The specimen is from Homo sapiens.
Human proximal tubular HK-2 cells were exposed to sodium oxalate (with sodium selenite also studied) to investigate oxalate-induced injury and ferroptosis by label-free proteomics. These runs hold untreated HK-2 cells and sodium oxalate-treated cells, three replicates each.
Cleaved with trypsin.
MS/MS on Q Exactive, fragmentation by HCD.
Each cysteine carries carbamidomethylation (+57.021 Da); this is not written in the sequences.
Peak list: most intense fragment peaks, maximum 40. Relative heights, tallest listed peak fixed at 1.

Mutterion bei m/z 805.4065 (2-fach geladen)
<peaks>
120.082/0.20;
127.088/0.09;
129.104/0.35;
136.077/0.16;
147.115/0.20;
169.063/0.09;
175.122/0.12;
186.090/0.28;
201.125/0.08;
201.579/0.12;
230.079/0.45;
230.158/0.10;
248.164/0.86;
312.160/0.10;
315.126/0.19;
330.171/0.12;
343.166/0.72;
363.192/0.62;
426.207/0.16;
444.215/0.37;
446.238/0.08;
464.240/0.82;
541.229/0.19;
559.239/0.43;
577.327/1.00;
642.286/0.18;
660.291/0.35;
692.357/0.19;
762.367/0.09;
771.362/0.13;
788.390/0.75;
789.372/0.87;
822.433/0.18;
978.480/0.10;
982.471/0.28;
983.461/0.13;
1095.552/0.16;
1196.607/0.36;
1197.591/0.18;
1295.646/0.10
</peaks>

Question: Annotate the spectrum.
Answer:
m/z 175.122: y1 +R
m/z 822.433: y6
m/z 982.471: y7 +C
m/z 1095.552: y8 +L
m/z 1196.607: y9 +T
m/z 186.090: b2 +GQ
m/z 169.063: b2-NH3
m/z 136.077: immonium Y

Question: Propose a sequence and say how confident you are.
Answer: GQEVTLCGWIQYR [0.99]

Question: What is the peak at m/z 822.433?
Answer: m/z 822.433 is labelled y6, which refers to the last 6 residues (GWIQYR), charge 1+.

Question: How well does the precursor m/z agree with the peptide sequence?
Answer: Error in ppm: +16.5 (calculated m/z 805.3932).